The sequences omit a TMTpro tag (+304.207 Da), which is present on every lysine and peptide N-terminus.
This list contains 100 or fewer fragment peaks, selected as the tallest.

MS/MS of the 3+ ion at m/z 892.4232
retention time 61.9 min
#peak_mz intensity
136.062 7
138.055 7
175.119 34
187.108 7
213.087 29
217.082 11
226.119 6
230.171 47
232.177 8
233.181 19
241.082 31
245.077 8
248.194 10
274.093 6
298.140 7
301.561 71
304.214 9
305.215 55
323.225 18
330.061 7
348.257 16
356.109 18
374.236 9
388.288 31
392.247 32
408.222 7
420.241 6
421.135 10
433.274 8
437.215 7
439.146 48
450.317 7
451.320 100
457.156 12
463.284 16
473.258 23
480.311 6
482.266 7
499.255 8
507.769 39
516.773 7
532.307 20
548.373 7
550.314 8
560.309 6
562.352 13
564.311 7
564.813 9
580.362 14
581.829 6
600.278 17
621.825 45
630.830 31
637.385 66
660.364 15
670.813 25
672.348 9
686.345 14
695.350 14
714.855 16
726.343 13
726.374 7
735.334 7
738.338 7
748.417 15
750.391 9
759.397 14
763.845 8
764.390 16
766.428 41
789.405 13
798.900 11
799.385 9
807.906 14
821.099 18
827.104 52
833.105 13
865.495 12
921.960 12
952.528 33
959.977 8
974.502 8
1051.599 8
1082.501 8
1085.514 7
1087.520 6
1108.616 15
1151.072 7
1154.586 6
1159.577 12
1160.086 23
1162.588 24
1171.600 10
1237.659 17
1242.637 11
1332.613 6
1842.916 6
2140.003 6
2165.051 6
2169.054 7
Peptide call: SAS[Phospho]QERS[Phospho]LDEGVSVEGEK, 0.99
Chemical formula: C92[13C]14H179N25[15N]4O46P2 | Monoisotopic mass: 2674.2385 Da | Precursor error: +3.5 ppm | Explained intensity: 33% | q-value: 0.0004 | Protein's organism: Mus musculus
Annotated peaks: y1 = 451.320 | y3 = 637.385 | whole tag = 305.215 | y4 = 766.428 | y6 = 952.528 | b1 = 392.247 | b9-H3PO4^2 = 670.813 | b6-H3PO4^2 = 473.258 | b3-H3PO4 = 532.307 | y9 = 1237.659 | b2 = 463.284 | b4-H3PO4 = 660.364 | y8 = 1108.616 | y4-H2O = 748.417 | y2 = 580.362 | y2-H2O = 562.352 | b5-H3PO4 = 789.405 | y5 = 865.495 | y7 = 1051.599 | b11-H3PO4^2 = 763.845 | y15-H3PO4^2 = 974.502 | b10-H3PO4^2 = 735.334

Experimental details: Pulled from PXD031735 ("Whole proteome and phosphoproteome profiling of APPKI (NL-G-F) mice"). Sample species: Mus musculus. Sample details: material: brain. Protease used: trypsin. Fragment spectra were generated by HCD and measured on Q Exactive HF.